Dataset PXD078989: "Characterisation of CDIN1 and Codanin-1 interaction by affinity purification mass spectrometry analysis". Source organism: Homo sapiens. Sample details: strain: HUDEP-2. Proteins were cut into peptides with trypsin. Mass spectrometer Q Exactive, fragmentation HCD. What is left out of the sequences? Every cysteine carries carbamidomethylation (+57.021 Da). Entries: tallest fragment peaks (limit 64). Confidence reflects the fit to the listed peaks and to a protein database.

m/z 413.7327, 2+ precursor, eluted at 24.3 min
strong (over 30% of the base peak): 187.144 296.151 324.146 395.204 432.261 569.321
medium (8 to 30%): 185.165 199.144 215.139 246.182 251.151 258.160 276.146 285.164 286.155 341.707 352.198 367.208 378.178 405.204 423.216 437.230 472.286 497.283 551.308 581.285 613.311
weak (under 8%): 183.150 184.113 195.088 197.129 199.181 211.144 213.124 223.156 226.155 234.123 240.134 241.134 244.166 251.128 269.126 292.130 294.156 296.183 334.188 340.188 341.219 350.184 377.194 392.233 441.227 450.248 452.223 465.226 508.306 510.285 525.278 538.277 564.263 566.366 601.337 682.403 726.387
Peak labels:
432.261 y3 +VWK
569.321 y4 +H
285.164 y4++
682.403 y5 +L
341.707 y5++
395.204 b4
551.308 y4-H2O
240.134 b3-H2O
377.194 b4-H2O
367.208 a4
423.216 int HVW
ID: GSLHVWK
Confidence: toss-up